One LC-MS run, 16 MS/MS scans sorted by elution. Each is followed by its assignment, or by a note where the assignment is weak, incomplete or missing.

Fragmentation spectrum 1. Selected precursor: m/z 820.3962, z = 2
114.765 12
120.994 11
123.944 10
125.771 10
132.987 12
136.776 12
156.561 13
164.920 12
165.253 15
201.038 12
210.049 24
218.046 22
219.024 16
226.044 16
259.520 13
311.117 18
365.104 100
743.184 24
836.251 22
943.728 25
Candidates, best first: not identified

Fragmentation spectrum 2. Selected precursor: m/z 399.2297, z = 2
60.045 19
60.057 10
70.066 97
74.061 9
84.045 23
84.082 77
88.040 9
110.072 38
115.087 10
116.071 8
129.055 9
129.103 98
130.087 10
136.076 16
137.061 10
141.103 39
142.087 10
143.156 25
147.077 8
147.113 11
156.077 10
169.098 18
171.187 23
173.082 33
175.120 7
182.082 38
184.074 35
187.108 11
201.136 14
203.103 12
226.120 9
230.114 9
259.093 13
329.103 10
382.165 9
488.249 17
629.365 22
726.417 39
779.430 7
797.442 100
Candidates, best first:
1. APGSVKAPA [40%]
2. APGKKEAP [15%]
3. another sequence or form [45%]
More than one sequence is compatible with the scan.
Annotation for the first candidate:
mz,ion
60.045,imm S
70.066,imm P
84.082,imm K-NH3
141.103,a2
169.098,b2
187.108,y2
226.120,b3
629.365,y7
726.417,y8

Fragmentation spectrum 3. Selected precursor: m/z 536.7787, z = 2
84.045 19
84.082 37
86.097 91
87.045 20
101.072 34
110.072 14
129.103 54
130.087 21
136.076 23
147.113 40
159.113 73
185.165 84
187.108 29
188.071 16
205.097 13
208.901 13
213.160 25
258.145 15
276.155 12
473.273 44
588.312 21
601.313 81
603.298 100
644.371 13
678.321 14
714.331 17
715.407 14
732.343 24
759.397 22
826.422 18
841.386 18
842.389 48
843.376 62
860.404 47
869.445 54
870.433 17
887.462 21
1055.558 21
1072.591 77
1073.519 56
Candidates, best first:
1. IVQEPTEEK [98%]
Annotation:
mz,ion
84.045,imm E-H2O
84.082,imm K-NH3
86.097,imm L/I
101.072,imm Q
129.103,y1-H2O
130.087,y1-NH3
147.113,y1
185.165,a2
213.160,b2
258.145,y2-H2O
276.155,y2
603.298,y5
714.331,y6-H2O
732.343,y6
842.389,y7-H2O
843.376,y7-NH3
860.404,y7

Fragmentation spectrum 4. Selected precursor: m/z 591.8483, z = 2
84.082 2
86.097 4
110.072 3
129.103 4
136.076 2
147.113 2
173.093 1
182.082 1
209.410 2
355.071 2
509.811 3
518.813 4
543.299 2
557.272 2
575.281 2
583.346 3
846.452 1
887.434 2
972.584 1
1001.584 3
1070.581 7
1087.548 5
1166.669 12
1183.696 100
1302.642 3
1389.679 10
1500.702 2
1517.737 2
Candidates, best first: unknown

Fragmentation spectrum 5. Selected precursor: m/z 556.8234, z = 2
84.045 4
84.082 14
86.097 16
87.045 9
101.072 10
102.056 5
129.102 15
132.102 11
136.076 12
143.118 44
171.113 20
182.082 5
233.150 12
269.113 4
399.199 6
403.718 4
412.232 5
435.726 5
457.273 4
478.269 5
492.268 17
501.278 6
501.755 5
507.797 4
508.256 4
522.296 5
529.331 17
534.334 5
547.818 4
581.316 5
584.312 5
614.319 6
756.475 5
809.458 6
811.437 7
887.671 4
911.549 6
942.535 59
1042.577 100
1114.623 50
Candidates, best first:
1. AVDAARPKATL [85%]
2. another sequence or form [15%]
Annotation:
mz,ion
84.082,imm K-NH3
86.097,imm L/I
132.102,y1
143.118,a2
171.113,b2
233.150,y2
529.331,y5
547.818,precursor-H2O^2
584.312,b6
756.475,y7
809.458,b8
942.535,y9

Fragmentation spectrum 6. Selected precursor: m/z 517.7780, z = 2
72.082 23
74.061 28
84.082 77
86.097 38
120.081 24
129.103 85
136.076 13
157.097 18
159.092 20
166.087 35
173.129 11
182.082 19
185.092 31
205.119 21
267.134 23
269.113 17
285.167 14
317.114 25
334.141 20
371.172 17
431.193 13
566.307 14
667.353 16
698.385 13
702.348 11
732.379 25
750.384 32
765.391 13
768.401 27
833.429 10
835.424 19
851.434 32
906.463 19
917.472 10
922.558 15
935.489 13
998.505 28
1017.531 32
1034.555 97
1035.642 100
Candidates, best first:
1. KAMEKLESV [75%]
2. another sequence or form [25%]
Annotation:
mz,ion
72.082,imm V
84.082,imm K-NH3
86.097,imm L/I
205.119,y2
835.424,y7
906.463,y8
917.472,b8
1034.555,precursor

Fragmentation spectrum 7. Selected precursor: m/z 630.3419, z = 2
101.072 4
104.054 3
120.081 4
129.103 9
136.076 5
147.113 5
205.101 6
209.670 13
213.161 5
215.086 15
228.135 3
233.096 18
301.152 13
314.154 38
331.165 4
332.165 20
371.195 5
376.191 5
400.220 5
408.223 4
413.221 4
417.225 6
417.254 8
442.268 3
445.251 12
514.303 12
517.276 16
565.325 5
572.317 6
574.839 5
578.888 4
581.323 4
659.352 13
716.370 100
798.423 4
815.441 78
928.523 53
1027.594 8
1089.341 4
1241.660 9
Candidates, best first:
1. MTVLVGSPRKDG [98%]
Annotation:
mz,ion
104.054,imm M
205.101,a2
213.161,int. VL
215.086,b2-H2O
233.096,b2
301.152,y3-H2O
314.154,b3-H2O
332.165,b3
408.223,y8^2
417.254,a4
445.251,b4
514.303,y10^2
572.317,y5
659.352,y6
716.370,y7
798.423,y8-NH3
815.441,y8
928.523,y9
1027.594,y10

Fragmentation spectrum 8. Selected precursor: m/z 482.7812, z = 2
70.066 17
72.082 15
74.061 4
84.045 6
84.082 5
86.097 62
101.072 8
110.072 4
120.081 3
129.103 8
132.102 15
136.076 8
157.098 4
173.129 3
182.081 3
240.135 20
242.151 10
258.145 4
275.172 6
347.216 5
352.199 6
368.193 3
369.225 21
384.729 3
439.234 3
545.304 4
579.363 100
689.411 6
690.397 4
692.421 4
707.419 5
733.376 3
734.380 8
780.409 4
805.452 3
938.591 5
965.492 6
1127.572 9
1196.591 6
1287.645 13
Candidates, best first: unidentified

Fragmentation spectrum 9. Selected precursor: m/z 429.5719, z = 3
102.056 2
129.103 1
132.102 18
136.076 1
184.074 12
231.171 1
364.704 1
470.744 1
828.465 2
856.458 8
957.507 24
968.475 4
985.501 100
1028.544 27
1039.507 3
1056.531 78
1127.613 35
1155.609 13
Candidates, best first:
1. RVRMQGQEAVL [99%]
Annotation:
mz,ion
102.056,imm E
132.102,y1
231.171,y2
364.704,b6^2
828.465,a7
856.458,b7
957.507,a8
968.475,b8-NH3
985.501,b8
1028.544,a9
1039.507,b9-NH3
1056.531,b9
1127.613,a10
1155.609,b10

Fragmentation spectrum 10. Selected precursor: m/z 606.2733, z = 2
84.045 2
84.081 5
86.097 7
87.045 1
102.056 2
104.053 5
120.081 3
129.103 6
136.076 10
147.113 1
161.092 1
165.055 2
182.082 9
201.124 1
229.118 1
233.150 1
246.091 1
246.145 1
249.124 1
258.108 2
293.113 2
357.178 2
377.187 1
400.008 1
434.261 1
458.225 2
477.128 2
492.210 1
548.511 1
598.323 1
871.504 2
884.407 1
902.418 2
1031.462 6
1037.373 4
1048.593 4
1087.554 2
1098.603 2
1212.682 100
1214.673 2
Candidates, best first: no peptide assigned

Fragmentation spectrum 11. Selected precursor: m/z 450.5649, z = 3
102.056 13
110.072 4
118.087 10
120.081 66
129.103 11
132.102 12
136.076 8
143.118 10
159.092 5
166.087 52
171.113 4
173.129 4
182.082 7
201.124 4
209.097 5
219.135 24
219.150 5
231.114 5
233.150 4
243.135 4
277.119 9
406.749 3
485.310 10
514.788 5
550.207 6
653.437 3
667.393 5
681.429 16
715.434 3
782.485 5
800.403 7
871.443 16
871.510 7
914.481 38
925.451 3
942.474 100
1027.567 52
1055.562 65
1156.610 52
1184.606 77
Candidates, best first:
1. RQRETEAALEF [90%]
Annotation:
mz,ion
102.056,imm E
120.081,imm F
166.087,y1
243.135,int. LE
277.119,y2-H2O
800.403,b6
871.443,b7
914.481,a8
925.451,b8-NH3
942.474,b8
1027.567,a9
1055.562,b9
1156.610,a10
1184.606,b10

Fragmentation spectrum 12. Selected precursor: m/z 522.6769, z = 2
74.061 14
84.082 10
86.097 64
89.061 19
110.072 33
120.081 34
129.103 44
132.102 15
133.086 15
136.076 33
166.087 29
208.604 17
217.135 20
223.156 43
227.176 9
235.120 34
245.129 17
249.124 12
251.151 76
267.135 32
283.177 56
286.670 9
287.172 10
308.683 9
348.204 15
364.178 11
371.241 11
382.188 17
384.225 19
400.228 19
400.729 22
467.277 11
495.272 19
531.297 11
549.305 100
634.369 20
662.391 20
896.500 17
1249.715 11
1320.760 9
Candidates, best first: not identified
Seems to contain ions of: FPHLPGKTF (2+), giving y1 166.087, b2 245.129, y2 267.135, b3 382.188, b4 495.272, y5 549.305, y6 662.391, y8 896.500

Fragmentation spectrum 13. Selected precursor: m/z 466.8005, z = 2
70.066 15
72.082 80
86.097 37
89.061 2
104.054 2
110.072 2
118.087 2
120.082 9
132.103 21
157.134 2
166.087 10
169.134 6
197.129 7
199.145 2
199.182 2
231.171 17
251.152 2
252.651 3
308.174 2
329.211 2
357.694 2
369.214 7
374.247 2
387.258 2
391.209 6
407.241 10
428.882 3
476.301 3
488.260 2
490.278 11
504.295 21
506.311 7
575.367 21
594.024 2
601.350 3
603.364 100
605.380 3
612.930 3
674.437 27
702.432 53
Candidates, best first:
1. VPVGHLVVL [80%]
2. another sequence or form [20%]
Annotation:
mz,ion
70.066,imm P
72.082,imm V
86.097,imm L/I
110.072,imm H
132.103,y1
169.134,a2
197.129,b2
199.145,int. VV
231.171,y2
251.152,int. HL
308.174,int. GHL
391.209,int. PVGH
407.241,int. VGHL
490.278,b5
504.295,int. PVGHL
575.367,a6
603.364,b6
674.437,a7
702.432,b7

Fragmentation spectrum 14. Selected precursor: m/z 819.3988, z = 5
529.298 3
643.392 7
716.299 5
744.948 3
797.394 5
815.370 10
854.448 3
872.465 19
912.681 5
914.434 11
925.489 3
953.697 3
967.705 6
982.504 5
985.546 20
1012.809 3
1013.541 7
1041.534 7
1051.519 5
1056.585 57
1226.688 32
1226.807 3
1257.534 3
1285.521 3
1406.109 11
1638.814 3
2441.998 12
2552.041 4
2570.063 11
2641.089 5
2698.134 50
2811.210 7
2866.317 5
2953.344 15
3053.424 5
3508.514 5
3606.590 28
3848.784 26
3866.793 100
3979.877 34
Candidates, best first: unknown

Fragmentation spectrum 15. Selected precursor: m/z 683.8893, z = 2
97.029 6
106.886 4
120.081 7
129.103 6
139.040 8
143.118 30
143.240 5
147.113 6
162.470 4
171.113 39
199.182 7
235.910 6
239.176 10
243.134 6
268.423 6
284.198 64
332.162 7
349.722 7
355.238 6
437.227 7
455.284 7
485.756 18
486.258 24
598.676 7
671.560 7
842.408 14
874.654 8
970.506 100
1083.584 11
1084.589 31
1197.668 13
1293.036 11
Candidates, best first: unknown

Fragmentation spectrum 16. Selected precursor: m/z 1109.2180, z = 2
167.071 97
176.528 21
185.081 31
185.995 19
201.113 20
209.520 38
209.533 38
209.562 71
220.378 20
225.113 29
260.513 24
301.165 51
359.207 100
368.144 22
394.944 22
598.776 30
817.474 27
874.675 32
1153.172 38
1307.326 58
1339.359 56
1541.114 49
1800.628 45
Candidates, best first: unknown

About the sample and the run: Biological source: Homo sapiens. Survey of the MHC class I immunopeptidome of primary high-grade serous ovarian cancer tumors to find tumor-specific antigens, including those from non-exonic and aberrantly expressed sequences. Each tumor was analysed separately, with some tumors injected twice; there are no treatment or control groups. Recorded for this sample: material: ovarian tumor tissue; clinical group: high-grade serous ovarian carcinoma; extract: MHC class I immunoprecipitated peptides (W6/32). Sample preparation did not include digestion with a protease. Instrument used: Q Exactive HF.